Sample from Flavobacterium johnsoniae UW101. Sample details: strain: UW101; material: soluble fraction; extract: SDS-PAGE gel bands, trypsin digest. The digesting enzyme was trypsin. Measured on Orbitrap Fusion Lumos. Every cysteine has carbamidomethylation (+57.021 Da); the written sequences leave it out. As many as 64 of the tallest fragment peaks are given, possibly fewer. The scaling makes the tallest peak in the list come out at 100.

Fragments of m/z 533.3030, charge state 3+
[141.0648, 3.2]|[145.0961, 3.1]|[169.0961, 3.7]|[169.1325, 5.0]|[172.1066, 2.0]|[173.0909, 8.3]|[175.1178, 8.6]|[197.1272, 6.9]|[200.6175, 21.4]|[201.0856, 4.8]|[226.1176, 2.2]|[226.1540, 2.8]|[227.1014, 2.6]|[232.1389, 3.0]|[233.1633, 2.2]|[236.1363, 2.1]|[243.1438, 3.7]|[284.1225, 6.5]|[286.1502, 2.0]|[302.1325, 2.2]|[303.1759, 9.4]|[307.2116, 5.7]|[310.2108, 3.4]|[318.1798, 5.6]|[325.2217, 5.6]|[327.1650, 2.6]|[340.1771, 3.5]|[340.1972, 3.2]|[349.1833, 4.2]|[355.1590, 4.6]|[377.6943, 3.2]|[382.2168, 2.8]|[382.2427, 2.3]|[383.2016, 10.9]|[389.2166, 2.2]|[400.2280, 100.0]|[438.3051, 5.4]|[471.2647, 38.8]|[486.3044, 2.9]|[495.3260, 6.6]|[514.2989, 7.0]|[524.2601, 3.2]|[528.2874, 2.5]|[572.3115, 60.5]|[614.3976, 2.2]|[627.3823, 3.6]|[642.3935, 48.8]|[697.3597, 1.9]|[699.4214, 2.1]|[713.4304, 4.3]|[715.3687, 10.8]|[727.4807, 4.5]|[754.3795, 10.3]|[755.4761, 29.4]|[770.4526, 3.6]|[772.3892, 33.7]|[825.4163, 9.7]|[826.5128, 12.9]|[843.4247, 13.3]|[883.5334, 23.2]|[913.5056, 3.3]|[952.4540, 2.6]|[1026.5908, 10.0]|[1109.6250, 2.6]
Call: KPVIGFIAGE[Methyl]TAPAGR [0.90]
Formula: C73H120N20O20 | Calculated monoisotopic mass: 1596.8988 Da | Matched intensity: 91% | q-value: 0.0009 | Protein: Succinate--CoA ligase [ADP-forming] subunit alpha (sucD, A5FFV4) | Species: Flavobacterium johnsoniae | Measured neutral mass: 1596.887 Da | Residues whose order the peaks leave open: K1-P2
Ion assignments:
- internal-TA-28, 145.0961
- internal-AP, 169.0961
- internal-PV-28, 169.1325
- internal-TA, 173.0909
- y1, 175.1178
- internal-PV, 197.1272
- y4^2, 200.6175
- internal-GE[Methyl], 201.0856
- internal-PAG, 226.1176
- b2, 226.1540
- y2, 232.1389
- y5^2, 236.1363
- internal-GE[Methyl]T-18, 284.1225
- y3-17, 286.1502
- internal-GE[Methyl]T, 302.1325
- y3, 303.1759
- b3-18, 307.2116
- internal-PVI, 310.2108
- internal-IGF, 318.1798
- b3, 325.2217
- y7-18^2, 349.1833
- y8-18^2, 377.6943
- y4-18, 382.2168
- y4-17, 383.2016
- internal-GFIA, 389.2166
- y4, 400.2280
- b4, 438.3051
- y5, 471.2647
- b5, 495.3260
- internal-PVIGF, 514.2989
- y6, 572.3115
- a6, 614.3976
- internal-PVIGFI, 627.3823
- b6, 642.3935
- y7-18, 697.3597
- y7, 715.3687
- a7, 727.4807
- y8-18, 754.3795
- b7, 755.4761
- y8, 772.3892
- y9-18, 825.4163
- b8, 826.5128
- y9, 843.4247
- b9, 883.5334
- b10, 1026.5908
- b11-18, 1109.6250